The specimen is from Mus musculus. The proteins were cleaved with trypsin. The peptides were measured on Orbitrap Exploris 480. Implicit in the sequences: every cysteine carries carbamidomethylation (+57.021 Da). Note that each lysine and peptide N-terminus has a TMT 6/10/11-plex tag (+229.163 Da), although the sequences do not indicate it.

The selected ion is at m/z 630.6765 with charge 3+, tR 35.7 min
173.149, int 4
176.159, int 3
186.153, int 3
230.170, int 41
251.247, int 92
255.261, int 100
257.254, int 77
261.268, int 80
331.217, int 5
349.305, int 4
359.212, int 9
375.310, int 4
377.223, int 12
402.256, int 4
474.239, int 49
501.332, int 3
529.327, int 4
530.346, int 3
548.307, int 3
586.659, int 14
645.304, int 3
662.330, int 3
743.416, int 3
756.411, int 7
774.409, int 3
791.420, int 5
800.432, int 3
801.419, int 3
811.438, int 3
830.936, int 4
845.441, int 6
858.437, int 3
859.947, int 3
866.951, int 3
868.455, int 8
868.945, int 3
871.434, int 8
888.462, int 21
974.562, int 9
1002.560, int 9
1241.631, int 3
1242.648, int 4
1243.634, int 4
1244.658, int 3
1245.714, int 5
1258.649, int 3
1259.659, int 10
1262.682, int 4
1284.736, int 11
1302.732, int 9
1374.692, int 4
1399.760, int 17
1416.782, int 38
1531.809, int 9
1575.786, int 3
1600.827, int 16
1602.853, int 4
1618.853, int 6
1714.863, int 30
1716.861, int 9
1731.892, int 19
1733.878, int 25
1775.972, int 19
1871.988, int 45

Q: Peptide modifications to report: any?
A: None.

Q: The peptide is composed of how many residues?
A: 11 residues long.

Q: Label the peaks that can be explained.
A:
y6: 888.462
y7 +K: 1245.714
y9 +GN: 1416.782
y10 +D: 1531.809
b1 +E: 359.212
b2 +D: 474.239
b4 +GN: 645.304
b5 +K: 1002.560
y6-NH3: 871.434
y9-NH3: 1399.760
a1: 331.217
a5: 974.562
tag ion: 230.170

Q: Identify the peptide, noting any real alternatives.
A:
- EDGNKPGKEDN, very high, 99%

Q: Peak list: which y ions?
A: y6, y7, y9 and y10.

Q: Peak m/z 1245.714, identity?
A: What appears at m/z 1245.714 is y7, namely the last 7 residues (KPGKEDN), charge 1+.